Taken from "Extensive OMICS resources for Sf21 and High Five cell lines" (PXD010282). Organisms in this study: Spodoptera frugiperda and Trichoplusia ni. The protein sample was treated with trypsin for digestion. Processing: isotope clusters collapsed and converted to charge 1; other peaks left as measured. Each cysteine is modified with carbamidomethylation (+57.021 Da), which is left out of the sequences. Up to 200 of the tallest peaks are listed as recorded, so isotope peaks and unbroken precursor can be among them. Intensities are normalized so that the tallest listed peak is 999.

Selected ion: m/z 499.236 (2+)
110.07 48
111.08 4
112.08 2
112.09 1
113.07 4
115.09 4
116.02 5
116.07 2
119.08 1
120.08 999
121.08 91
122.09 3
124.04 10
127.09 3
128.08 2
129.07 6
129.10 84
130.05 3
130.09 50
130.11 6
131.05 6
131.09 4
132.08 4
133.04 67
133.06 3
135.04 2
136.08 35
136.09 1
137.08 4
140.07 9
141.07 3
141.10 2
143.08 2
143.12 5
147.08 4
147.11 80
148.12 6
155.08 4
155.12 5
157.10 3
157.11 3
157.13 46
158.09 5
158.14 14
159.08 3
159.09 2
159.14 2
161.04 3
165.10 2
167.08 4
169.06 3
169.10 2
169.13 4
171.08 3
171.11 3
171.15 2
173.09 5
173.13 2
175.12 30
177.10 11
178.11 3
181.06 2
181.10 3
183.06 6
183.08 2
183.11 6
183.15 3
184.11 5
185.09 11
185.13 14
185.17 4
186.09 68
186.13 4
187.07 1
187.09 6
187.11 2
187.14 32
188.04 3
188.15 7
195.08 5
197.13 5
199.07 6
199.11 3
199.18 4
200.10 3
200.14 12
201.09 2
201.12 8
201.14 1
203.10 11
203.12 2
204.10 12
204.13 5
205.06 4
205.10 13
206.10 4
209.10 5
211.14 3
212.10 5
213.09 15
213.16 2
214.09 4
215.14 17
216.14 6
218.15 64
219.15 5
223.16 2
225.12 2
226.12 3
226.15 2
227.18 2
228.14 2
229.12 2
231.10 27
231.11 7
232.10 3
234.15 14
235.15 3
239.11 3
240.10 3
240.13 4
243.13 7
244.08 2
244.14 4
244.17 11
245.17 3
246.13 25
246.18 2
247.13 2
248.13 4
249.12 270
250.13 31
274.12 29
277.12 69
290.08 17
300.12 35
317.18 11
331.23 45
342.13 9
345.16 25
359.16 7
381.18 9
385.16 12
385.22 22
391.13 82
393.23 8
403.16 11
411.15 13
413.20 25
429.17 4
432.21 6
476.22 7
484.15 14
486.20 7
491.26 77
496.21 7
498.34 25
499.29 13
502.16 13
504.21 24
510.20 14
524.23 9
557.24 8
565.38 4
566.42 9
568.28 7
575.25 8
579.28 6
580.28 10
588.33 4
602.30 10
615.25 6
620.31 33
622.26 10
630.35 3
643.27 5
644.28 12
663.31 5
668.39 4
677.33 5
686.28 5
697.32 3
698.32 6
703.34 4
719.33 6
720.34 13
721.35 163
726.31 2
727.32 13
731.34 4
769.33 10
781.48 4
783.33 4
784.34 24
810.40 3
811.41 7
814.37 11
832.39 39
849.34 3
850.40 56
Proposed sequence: FETECLAK (high, 99%)
Molecular formula: C43H68N10O15S
Intensity explained: 71%
Backbone bonds with an ion: 7 of 7
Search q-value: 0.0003
Residues the ladder does not order: none
Annotation: 120.08 immonium F | 121.08 immonium F isotope | 122.09 immonium F 2nd isotope | 129.10 y1-H2O | 130.09 y1-NH3 | 130.11 y1-H2O isotope | 131.09 y1-NH3 isotope | 133.04 immonium C(cam) | 147.11 y1 | 148.12 y1 isotope | 157.13 internal LA-CO | 158.14 internal LA-CO isotope | 159.14 internal LA-CO 2nd isotope | 185.13 internal LA | 186.13 internal LA isotope | 200.14 y2-H2O | 201.12 y2-NH3 | 201.14 y2-H2O isotope | 203.10 internal ET-CO | 213.09 internal ET-H2O | 214.09 internal ET-H2O isotope | 218.15 y2 | 219.15 y2 isotope | 231.10 internal ET | 232.10 internal ET isotope | 246.13 internal CL-CO | 247.13 internal CL-CO isotope | 249.12 a2 | 250.13 a2 isotope | 274.12 internal CL | 277.12 b2 | 290.08 internal EC | 331.23 y3 | 345.16 internal CLA | 385.16 internal ECL-H2O | 391.13 internal TEC | 403.16 internal ECL | 491.26 y4 | 504.21 internal TECL | 602.30 y5-H2O | 620.31 y5 | 703.34 y6-H2O | 721.35 y6 | 832.39 y7-H2O | 850.40 y7